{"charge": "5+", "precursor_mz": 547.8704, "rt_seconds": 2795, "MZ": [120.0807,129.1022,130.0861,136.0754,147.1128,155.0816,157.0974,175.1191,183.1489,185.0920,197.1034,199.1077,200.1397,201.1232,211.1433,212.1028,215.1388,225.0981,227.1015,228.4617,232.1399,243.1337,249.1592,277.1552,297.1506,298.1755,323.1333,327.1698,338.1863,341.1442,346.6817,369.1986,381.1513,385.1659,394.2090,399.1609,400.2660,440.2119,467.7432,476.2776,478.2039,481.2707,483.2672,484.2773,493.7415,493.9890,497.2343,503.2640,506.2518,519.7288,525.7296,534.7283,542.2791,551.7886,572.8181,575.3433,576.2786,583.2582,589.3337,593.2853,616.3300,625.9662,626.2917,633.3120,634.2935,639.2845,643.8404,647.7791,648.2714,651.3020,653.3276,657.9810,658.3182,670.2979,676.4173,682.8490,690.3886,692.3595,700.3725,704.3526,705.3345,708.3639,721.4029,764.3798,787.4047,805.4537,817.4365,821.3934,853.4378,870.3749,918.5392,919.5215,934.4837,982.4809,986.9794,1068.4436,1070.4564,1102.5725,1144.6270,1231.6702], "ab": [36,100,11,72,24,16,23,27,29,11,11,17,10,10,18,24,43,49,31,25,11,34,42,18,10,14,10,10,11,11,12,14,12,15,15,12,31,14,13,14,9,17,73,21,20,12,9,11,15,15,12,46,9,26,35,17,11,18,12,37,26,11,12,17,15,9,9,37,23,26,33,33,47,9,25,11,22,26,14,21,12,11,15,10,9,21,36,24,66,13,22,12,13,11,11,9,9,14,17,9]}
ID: GVEPNPGIPGADHYQTPALEVSHHGR (confidence 99%)
Elemental formula: C119H179N37O38
Calculated monoisotopic mass: 2734.3212 Da
Precursor mass error: -2.0 ppm
Cleavages seen: 14 of 25
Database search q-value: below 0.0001
Source protein: Lysine-specific demethylase 6B (KDM6B, O15054)
Protein positions: 412-437
Observed mass: 2734.316 Da
Order taken from the database: G1-V2, E3-N5, P6-G7, P9-T16
Fragment assignments:
- a2, 129.1022
- imm Y, 136.0754
- b2, 157.0974
- y1, 175.1191
- y2, 232.1399
- y5++, 297.1506
- int. EPN-H2O, 323.1333
- int. EPN, 341.1442
- y6++, 346.6817
- y3, 369.1986
- int. GADH, 381.1513
- int. VEPN, 440.2119
- y8++, 467.7432
- int. PGADH, 478.2039
- b5, 497.2343
- y9++, 503.2640
- y4, 506.2518
- y10++, 551.7886
- b6-H2O, 576.2786
- y5, 593.2853
- b7-NH3, 634.2935
- b7, 651.3020
- y18+++, 657.9810
- y18+++ M+1, 658.3182
- y6, 692.3595
- b8, 764.3798
- y7, 821.3934
- y8, 934.4837
- y10, 1102.5725

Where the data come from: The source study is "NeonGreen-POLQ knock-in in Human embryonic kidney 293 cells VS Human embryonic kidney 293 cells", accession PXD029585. Species: Homo sapiens. Conditions of this sample: strain: HEK-293T; material: nuclear extract; extract: mNeonGreen-Trap immunoprecipitation. Peptides were generated by digestion with trypsin. Precursors were fragmented using HCD; instrument: Orbitrap Exploris 480.